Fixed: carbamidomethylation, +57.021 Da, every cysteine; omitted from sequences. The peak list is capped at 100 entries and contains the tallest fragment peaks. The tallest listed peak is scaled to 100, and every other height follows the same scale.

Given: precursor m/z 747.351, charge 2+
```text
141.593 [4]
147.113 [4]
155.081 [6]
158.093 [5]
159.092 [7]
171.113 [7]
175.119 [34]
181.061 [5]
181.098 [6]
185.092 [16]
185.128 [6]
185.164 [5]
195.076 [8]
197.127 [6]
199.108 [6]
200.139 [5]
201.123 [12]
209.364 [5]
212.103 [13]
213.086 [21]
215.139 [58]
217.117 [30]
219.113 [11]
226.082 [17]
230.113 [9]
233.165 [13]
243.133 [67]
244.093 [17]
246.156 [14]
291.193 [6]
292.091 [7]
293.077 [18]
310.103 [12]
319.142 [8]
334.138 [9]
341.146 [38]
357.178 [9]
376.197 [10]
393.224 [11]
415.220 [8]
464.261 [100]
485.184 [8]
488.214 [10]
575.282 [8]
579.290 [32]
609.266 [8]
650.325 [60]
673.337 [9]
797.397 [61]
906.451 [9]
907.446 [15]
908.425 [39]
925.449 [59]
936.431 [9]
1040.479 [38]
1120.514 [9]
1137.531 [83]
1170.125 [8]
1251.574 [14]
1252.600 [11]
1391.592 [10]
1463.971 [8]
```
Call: LENPDQFADAFAR (prob. 99%)
Mods: none
Formula: C66H96N18O22
Cleavages seen: 11 of 12
Protein match: Catalase-peroxidase (katG, A0A175WC99)
Position in protein: 406-418
Observed mass: 1492.687 Da
Order not shown by the fragments: L1-E2
Peak assignments: 158.093 [y(1)-NH3]; 175.119 [y(1)]; 185.092 [internal PD-CO]; 212.103 [internal NP]; 213.086 [internal PD]; 215.139 [a(2)]; 219.113 [internal FA]; 226.082 [internal EN-H2O]; 243.133 [b(2)]; 244.093 [internal EN]; 246.156 [y(2)]; 334.138 [internal FAD]; 341.146 [internal ENP]; 357.178 [b(3)]; 376.197 [y(3)-NH3]; 393.224 [y(3)]; 464.261 [y(4)]; 488.214 [internal PDQF]; 579.290 [y(5)]; 650.325 [y(6)]; 797.397 [y(7)]; 907.446 [y(8)-H2O]; 908.425 [y(8)-NH3]; 925.449 [y(8)]; 1040.479 [y(9)]; 1120.514 [y(10)-NH3]; 1137.531 [y(10)]; 1251.574 [y(11)]

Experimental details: Sample origin: Madurella mycetomatis. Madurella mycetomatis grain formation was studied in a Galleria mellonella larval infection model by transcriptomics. Sample conditions: strain: MM55; material: mycelia; treatment: iron limitation; time: 7 days; medium: iron-deplete yeast nitrogen base with glucose and glutamine, pH 6.5; extract: SDS lysate, FASP tryptic digest. Peptides were generated by digestion with trypsin. Instrument: Q Exactive; fragmentation: HCD.